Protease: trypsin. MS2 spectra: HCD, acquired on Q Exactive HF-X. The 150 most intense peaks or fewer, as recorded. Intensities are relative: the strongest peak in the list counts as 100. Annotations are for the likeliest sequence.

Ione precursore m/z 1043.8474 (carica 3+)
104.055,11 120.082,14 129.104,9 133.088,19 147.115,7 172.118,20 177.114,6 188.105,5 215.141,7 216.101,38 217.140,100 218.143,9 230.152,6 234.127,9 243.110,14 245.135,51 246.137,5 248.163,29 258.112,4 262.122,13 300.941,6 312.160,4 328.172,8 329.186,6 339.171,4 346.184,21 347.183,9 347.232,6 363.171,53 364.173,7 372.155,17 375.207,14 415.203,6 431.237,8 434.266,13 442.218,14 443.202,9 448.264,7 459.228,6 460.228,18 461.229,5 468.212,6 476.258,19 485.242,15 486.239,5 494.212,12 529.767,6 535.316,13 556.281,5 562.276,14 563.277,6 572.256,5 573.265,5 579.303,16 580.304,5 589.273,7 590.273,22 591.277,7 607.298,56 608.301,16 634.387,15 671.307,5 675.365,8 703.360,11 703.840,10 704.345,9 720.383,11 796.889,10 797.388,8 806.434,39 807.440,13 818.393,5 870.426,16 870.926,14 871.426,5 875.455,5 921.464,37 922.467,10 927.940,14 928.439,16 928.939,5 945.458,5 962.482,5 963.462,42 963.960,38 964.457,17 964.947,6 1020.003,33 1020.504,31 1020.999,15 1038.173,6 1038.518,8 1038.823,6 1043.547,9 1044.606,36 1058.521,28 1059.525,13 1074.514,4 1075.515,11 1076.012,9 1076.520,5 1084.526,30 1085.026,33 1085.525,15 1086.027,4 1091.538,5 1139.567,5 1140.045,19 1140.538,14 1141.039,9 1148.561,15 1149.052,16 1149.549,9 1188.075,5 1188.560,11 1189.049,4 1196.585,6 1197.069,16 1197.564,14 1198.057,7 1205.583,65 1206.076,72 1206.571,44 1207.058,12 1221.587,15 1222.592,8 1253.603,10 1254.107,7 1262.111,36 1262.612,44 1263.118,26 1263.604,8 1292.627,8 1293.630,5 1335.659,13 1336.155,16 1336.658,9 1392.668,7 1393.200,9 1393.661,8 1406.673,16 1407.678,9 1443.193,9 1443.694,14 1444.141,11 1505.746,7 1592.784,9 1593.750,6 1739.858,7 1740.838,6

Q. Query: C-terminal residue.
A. K, that is, lysine.

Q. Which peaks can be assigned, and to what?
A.
104.06,immonium M
120.08,immonium F
129.10,y1-H2O
147.12,y1
188.11,internal-TN-CO
215.14,internal-IT
216.10,internal-TN
217.14,a2
218.14,a2 13C
230.15,y2-H2O
234.13,internal-NF-CO
243.11,internal-NQ
245.14,b2
246.14,b2 13C
248.16,y2
258.11,internal-QE
262.12,internal-NF
328.17,b3-H2O
329.19,internal-ITN
346.18,b3
347.23,y3
363.17,internal-TNF
364.17,internal-TNF 13C
372.16,internal-NQE
375.21,y7++
434.27,y4
442.22,b4-H2O
443.20,b4-NH3
460.23,b4
461.23,b4 13C
476.26,internal-ITNF
485.24,internal-INQE
529.77,y10++
535.32,y5
579.30,a5
580.30,a5 13C
590.27,b5-NH3
591.28,b5-NH3 13C
607.30,b5
608.30,b5 13C
634.39,y6
703.36,b6-NH3
703.84,y13++
704.35,y13++ 13C
720.38,b6
796.89,y15++
797.39,y15++ 13C
806.43,y8
807.44,y8 13C
870.43,y16++
870.93,y16++ 13C
871.43,y16++ 13C2
921.46,y9
922.47,y9 13C
927.94,y17++
928.44,y17++ 13C
928.94,y17++ 13C2
945.46,b8-NH3
962.48,b8
963.46,y18++
963.96,y18++ 13C
964.46,y18++ 13C2
1020.00,y19++
1020.50,y19++ 13C
1021.00,y19++ 13C2
1038.17,p-NH3+++
1058.52,y10
1059.53,y10 13C
1074.51,b9-NH3
1075.52,y20-H2O++
1076.01,y20-H2O++ 13C
1076.52,y20-H2O++ 13C2
1084.53,y20++
1085.03,y20++ 13C
1085.53,y20++ 13C2
1086.03,y20++ 13C3
1091.54,b9
1140.05,y21-NH3++
1140.54,y21-NH3++ 13C
1141.04,y21-NH3++ 13C2
1148.56,y21++
1196.59,y22-H2O++
1197.07,y22-NH3++
1197.56,y22-NH3++ 13C
1198.06,y22-NH3++ 13C2
1205.58,y22++
1206.08,y22++ 13C
1206.57,y22++ 13C2
1221.59,y11
1222.59,y11 13C
1253.60,y23-NH3++
1254.11,y23-NH3++ 13C
1262.11,y23++
1262.61,y23++ 13C
1263.12,y23++ 13C2
1292.63,y12
1293.63,y12 13C
1335.66,y24++
1336.16,y24++ 13C
1336.66,y24++ 13C2
1392.67,y25++
1406.67,y13
1407.68,y13 13C
1443.19,y26++
1443.69,y26++ 13C
1505.75,y14
1592.78,y15
1739.86,y16

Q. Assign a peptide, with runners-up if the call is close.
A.
- MITNFINQEIADFSVNAYHN[+0.9840]GDVTSVTK - 0.99

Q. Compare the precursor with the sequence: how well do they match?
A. Computed m/z 1043.8326, giving +14.1 ppm error.

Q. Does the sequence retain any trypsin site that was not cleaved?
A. None.

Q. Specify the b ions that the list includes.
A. b2, b3, b4, b5, b6, b8 and b9.

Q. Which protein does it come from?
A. Alkyl hydroperoxide reductase C (KII88_07190, A0AB35G026, Leuconostoc gelidum), residues 1 to 28 (other genes whose proteins hold it: 1).